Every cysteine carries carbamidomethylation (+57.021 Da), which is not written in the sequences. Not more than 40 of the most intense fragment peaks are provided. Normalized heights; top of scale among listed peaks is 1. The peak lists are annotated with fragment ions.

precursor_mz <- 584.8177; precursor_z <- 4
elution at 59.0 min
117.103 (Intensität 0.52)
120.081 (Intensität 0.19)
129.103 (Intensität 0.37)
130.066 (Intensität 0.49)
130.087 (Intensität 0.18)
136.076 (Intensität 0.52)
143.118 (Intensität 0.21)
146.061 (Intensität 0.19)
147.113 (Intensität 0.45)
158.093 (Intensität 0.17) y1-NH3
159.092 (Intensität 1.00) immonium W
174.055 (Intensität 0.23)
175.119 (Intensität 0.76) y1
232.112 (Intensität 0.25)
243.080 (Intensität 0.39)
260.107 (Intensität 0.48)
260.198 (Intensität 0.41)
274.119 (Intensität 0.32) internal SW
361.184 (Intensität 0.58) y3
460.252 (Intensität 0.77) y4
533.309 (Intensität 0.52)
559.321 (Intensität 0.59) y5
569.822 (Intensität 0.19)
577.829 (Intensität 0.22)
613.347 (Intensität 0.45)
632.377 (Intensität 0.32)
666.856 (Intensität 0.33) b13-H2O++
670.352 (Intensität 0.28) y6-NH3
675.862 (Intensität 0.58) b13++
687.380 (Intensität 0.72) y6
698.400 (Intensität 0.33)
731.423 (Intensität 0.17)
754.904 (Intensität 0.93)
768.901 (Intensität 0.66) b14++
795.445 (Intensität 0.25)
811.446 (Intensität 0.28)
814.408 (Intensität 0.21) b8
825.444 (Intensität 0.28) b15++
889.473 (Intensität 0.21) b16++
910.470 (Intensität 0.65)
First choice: IARETAGDRPVPSWLQVVGER, 90%
PTMs: none
Mass error: +0.9 ppm
Intensity explained: 45%
Backbone bonds with an ion: 8 of 20
Protein match: Small ribosomal subunit protein uS4 (rpsD, A0QKU6)
Termini: one end was not made by the enzyme
Order taken from the database: I1-D8, R9-S13, G19-E20

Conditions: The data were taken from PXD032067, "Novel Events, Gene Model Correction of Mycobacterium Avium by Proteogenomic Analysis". Material from Mycobacterium avium 104 was analysed. Sample details: strain: 104 (cyan fluorescent protein plasmid); material: cells (cell pellet lysate); medium: 7H9 with albumin dextrose catalase, glycerol, Tween80, kanamycin; time: mid-log phase. The enzyme used for digestion was trypsin. Instrument used: Orbitrap Fusion.